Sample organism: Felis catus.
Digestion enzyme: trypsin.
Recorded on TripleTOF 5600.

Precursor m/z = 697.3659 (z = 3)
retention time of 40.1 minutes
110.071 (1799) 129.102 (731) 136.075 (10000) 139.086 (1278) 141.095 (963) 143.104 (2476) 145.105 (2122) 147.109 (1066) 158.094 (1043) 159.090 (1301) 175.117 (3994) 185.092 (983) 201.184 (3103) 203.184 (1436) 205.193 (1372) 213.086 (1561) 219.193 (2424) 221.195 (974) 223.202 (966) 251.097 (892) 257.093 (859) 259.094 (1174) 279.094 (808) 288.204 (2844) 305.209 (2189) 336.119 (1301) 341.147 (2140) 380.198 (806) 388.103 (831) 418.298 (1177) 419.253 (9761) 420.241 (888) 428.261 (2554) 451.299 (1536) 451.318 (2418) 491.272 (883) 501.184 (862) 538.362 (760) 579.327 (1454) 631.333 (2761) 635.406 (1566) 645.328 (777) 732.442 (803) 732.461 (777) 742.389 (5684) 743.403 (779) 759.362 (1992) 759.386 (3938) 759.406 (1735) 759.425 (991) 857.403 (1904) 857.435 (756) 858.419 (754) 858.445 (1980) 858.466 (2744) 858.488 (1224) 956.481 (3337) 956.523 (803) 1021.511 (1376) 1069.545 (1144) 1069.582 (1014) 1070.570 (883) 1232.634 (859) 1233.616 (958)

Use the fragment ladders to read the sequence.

A neutral mass of 2089.076 Da follows from the precursor at m/z 697.3659 with charge 3+.

y ions: C-terminus first, starting mass water plus a proton (19.018):
y1 175.117: +156.099 = R
y 579.327: +404.210 = an unresolved gap
y 742.389: +163.062 = Y
y 857.403: +115.014 = D
y 956.481: +99.078 = V
y 1069.582: +113.101 = L/I
y 1232.634: +163.052 = Y
Final y -> MH+: 857.45 = an unresolved gap

Beginning at a proton (1.007), read the b ions from the N-terminus:
b1 419.253: +418.246 = N with the terminal +304.21
b3 631.333: +212.080 = possibly D + P
b4 759.386: +128.053 = Q
b5 858.466: +99.080 = V
b6 1021.511: +163.045 = Y

That gives [iTRAQ8plex]-N<212.080>QVYLVDY<404.210>R; these steps do not settle the rest. L stands for leucine or isoleucine, which have the same mass.

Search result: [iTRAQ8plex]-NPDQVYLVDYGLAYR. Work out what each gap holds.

The gap of 212.080 is PD, calculated 212.080.
The gap of 404.210 is GLAY, calculated 404.206.
Calculated mass 2089.079 Da; observed 2089.076 Da.

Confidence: confident
Annotation: 136.075 (imm(Y)) | 419.253 (b1) | 742.389 (y6) | 175.117 (y1) | 759.386 (b4) | 956.481 (y8) | 631.333 (b3) | 858.466 (b5) | 305.209 (tag ion) | 341.147 (PDQ internal) | 857.403 (y7) | 213.086 (PD internal) | 579.327 (y5) | 1021.511 (b6) | 336.119 (DYG internal) | 158.094 (y1-NH3) | 1069.582 (y9) | 185.092 (PD-CO internal) | 1232.634 (y10)